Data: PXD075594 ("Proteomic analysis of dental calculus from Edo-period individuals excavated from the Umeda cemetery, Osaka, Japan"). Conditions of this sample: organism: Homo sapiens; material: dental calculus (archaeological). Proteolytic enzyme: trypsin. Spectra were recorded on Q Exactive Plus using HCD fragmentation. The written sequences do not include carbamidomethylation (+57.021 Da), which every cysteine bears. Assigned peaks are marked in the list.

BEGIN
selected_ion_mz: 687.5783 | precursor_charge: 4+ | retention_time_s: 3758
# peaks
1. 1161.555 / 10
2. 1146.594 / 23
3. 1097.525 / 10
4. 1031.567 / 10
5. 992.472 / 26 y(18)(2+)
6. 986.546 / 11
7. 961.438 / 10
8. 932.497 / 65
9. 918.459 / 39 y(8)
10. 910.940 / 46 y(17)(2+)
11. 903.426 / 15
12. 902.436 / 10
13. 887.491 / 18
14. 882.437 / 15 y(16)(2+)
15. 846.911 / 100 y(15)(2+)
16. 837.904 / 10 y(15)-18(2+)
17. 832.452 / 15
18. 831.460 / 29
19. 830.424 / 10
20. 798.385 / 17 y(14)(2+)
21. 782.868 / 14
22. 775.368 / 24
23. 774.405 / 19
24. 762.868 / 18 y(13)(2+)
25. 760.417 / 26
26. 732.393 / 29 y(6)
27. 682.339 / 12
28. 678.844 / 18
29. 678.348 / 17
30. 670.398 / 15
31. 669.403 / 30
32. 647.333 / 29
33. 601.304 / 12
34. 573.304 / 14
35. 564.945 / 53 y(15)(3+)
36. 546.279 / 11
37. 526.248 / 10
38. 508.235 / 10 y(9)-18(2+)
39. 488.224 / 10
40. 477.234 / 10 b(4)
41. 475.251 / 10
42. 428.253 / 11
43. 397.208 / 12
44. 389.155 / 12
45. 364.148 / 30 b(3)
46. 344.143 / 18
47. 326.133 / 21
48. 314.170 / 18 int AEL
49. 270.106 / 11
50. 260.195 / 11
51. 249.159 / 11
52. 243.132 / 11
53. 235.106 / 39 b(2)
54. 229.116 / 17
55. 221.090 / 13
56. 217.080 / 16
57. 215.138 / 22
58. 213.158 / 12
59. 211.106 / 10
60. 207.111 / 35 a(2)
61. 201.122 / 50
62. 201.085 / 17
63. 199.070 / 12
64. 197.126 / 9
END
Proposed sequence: YAELASEYGAPAYARTDADATREQK
Confidence in the match: highly likely
Modifications: none
Elemental formula: C118H179N33O43
Explained intensity: 38%
Bond coverage: 11 of 24
Precursor neutral mass: 2746.284 Da